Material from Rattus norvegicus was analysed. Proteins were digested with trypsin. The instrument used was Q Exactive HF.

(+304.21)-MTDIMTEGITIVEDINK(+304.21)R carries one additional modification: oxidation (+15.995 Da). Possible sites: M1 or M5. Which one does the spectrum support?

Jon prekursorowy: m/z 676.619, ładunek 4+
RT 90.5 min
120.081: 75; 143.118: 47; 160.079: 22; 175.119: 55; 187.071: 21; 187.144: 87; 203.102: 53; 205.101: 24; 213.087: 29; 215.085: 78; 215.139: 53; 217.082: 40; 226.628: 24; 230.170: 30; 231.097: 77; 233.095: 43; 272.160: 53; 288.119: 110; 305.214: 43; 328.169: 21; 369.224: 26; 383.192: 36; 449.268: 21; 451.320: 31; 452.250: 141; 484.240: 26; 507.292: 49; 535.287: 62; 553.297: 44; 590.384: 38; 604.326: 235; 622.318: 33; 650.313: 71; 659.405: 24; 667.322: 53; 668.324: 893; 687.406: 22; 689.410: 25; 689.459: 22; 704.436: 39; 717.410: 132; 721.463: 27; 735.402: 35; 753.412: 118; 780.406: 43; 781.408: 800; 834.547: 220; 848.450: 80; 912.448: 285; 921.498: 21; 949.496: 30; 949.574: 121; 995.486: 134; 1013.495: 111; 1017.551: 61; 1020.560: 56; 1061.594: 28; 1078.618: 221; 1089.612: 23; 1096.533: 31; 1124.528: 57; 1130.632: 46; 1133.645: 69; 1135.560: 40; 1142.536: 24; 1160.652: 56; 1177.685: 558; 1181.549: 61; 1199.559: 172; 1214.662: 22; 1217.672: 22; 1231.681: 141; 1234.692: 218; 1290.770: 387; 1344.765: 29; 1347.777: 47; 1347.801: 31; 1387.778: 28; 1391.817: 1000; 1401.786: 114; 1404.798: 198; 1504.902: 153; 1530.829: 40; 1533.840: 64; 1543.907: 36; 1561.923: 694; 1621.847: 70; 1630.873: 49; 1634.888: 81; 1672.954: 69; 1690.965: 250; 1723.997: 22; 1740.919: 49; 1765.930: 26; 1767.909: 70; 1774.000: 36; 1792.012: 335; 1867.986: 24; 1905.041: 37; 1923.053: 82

When tested against b1 at 452.250, b3 at 668.324 and b4 at 781.408, the placement at M1 holds and the placement at M5 does not. The modification is assigned to M1: (+304.21)-M(+15.99)TDIMTEGITIVEDINK(+304.21)R.

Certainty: very strong
Interpreted peaks: y1 = 175.119; internal EG = 187.071; internal IT-CO = 187.144; internal TE-CO = 203.102; internal MT-CO = 205.101; internal TE-H2O = 213.087; internal MT-H2O = 215.085; internal IT = 215.139; internal TD = 217.082; internal TE = 231.097; internal MT = 233.095; internal GIT = 272.160; internal TEG = 288.119; whole tag = 305.214; b1 = 452.250; b2-H2O = 535.287; b2 = 553.297; b3-CH4SO = 604.326; b3-H2O = 650.313; b3 = 668.324; y9-H2O^2 = 687.406; y3-NH3 = 704.436; b4-CH4SO = 717.410; y3 = 721.463; a4 = 753.412; b4 = 781.408; y4 = 834.547; b5-CH4SO = 848.450; b5 = 912.448; b6-CH4SO = 949.496; y5 = 949.574; b6-H2O = 995.486; b6 = 1013.495; y6-NH3 = 1061.594; y6 = 1078.618; b7-H2O = 1124.528; b8-CH4SO = 1135.560; b7 = 1142.536; y7-NH3 = 1160.652; y7 = 1177.685; b8-H2O = 1181.549; b8 = 1199.559; y8 = 1290.770; y9 = 1391.817; y10 = 1504.902; y11-H2O = 1543.907; y11 = 1561.923; y12-H2O = 1672.954; y12 = 1690.965; y13-H2O = 1774.000; y13 = 1792.012; y14-H2O = 1905.041; y14 = 1923.053